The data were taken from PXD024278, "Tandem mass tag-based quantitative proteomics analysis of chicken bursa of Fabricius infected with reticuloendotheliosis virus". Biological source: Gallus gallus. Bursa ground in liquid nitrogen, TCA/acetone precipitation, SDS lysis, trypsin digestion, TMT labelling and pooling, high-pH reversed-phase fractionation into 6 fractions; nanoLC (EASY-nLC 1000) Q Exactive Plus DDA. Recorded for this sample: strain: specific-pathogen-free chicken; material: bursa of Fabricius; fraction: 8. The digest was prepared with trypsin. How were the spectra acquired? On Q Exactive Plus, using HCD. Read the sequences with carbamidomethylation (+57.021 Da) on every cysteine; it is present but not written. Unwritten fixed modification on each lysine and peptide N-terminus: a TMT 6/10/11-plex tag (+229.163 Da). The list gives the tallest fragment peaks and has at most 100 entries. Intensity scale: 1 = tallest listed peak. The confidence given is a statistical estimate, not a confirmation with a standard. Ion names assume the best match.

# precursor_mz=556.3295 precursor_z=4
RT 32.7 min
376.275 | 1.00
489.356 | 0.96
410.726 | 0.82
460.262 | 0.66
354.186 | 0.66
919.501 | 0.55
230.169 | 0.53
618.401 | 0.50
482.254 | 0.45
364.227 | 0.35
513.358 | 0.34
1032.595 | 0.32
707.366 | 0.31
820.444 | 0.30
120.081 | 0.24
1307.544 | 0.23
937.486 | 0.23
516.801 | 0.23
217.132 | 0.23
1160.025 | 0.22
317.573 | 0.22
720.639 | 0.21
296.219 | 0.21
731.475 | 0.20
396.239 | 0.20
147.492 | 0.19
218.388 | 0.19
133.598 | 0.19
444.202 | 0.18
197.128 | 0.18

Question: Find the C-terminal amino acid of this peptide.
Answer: It is lysine (K).

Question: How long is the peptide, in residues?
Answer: 17 residues long.

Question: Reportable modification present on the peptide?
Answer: None to report.

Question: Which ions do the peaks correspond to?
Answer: 376.275 y1, 489.356 y2, 618.401 y3, 731.475 y4, 482.254 b2, 707.366 b5, 354.186 b5(2+), 820.444 b6, 410.726 b6(2+), 919.501 b7, 460.262 b7(2+), 1032.595 b8, 516.801 b8(2+), 120.081 Imm-F, 230.169 intact tag

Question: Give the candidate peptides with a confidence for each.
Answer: HDPGALVIPFSGALELK
Posterior probability: 99%